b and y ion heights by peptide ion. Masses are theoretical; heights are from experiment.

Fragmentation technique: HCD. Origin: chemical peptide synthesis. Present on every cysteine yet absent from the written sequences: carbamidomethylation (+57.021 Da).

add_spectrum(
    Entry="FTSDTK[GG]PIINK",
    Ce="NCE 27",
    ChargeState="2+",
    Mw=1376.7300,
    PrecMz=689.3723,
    x=[147.113, 249.123, 261.156, 374.240, 451.182, 464.285, 487.324, 521.798, 552.230, 565.314, 584.377, 615.838, 794.368, 826.515, 927.562, 1004.505, 1042.589, 1117.589, 1129.621, 1230.669],
    y=[11, 33, 48, 21, 8, 12, 2, 5, 4, 36, 100, 24, 22, 19, 22, 10, 20, 13, 69, 7],
    ion=["y1", "b2", "y2", "y3", "b4", "y7^2", "y4", "y8^2", "b5", "y9^2", "y5", "y10^2", "b6", "y6", "y7", "b8", "y8", "b9", "y9", "y10"]
)

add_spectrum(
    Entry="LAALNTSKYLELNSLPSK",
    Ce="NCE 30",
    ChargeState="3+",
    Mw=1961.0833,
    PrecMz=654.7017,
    x=[147.113, 185.128, 234.145, 256.166, 331.198, 369.250, 379.724, 444.282, 531.314, 645.357, 646.366, 689.882, 740.406, 758.441, 759.912, 797.428, 799.467, 853.970, 887.483, 889.488, 925.007, 962.531, 1000.567, 1075.615, 1163.631, 1204.657],
    y=[8, 63, 10, 45, 100, 5, 1, 11, 14, 30, 10, 1, 4, 28, 1, 15, 3, 5, 33, 14, 7, 6, 22, 4, 25, 2],
    ion=["y1", "b2", "y2", "b3", "y3", "b4", "y7^2", "y4", "y5", "y6", "y11^2", "y12^2", "y13^2", "y7", "b14^2", "y14^2", "b8", "y15^2", "y8", "y16^2", "y17^2", "b9", "y9", "b10", "y10", "b11"]
)

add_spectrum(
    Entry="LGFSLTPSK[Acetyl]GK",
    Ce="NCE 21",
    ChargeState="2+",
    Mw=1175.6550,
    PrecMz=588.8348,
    x=[171.113, 204.134, 318.181, 374.240, 405.213, 430.248, 461.272, 503.782, 518.297, 532.293, 558.325, 619.345, 659.372, 772.456, 859.488, 973.535, 1006.557, 1063.578],
    y=[5, 5, 16, 1, 18, 1, 2, 33, 23, 5, 100, 22, 99, 32, 44, 3, 6, 10],
    ion=["b2", "y2", "b3", "y3", "b4", "y8^2", "y4", "y9^2", "b5", "y10^2", "y5", "b6", "y6", "y7", "y8", "b9", "y9", "y10"]
)

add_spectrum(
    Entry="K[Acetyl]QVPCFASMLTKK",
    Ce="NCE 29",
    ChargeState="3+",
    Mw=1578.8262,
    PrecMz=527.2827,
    x=[147.113, 248.150, 275.208, 299.171, 310.694, 328.165, 354.210, 376.255, 389.728, 398.240, 401.699, 437.218, 463.262, 480.734, 489.340, 495.293, 543.278, 591.804, 620.380, 641.338, 655.323, 705.368, 707.412, 778.449, 802.392, 873.429, 925.518, 960.461, 1085.548, 1182.601],
    y=[11, 2, 10, 30, 6, 13, 18, 14, 19, 69, 10, 58, 9, 3, 24, 9, 8, 83, 24, 55, 69, 5, 100, 61, 27, 6, 28, 2, 7, 7],
    ion=["y1", "b4^2", "y2", "b2", "y5^2", "b5^2", "y6^2", "y3", "y7^2", "b3", "b6^2", "b7^2", "y8^2", "b8^2", "y4", "b4", "y9^2", "y10^2", "y5", "y11^2", "b5", "y12^2", "y6", "y7", "b6", "b7", "y8", "b8", "y9", "y10"]
)

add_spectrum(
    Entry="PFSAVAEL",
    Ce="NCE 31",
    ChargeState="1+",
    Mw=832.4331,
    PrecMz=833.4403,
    x=[245.128, 261.145, 332.160, 403.198, 431.250, 502.266, 573.303, 702.346],
    y=[40, 2, 54, 100, 2, 37, 22, 12],
    ion=["b2", "y2", "b3", "b4", "y4", "b5", "b6", "b7"]
)